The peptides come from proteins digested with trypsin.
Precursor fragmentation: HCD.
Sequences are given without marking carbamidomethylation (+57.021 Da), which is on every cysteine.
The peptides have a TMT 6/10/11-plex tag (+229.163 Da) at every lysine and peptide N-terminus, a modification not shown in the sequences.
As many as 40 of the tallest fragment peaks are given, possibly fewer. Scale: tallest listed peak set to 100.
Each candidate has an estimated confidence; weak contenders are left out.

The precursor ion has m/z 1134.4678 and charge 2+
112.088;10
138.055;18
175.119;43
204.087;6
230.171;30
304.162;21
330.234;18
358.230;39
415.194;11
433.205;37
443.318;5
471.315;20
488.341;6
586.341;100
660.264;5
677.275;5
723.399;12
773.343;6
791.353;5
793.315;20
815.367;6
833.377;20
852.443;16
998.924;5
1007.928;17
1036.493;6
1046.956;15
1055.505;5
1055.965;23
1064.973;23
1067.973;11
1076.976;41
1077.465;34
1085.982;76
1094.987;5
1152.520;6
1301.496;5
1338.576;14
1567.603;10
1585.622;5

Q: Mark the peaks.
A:
mz,ion
586.341,b3+
175.119,y1+
358.230,b1+
433.205,y3+
230.171,cleaved tag
304.162,y2+
471.315,b2+
833.377,y6+
330.234,a1+
852.443,b5+
723.399,b4+
415.194,y3-H2O+
112.088,immonium R-NH3
815.367,y6-H2O+
1036.493,b7-H3PO4+
677.275,y5+
443.318,a2+

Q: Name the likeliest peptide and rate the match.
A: QLDHES(ph)DDADREDEER
Estimated confidence: confident

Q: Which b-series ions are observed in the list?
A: b1, b2, b3, b4 and b5.

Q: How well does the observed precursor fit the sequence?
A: Error +1.4 ppm vs. calculated m/z 1134.4662.

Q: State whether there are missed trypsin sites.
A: 1: after R11.

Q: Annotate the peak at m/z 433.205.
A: Ion y3+ is the peak at m/z 433.205: the last 3 residues (EER), charge 1+.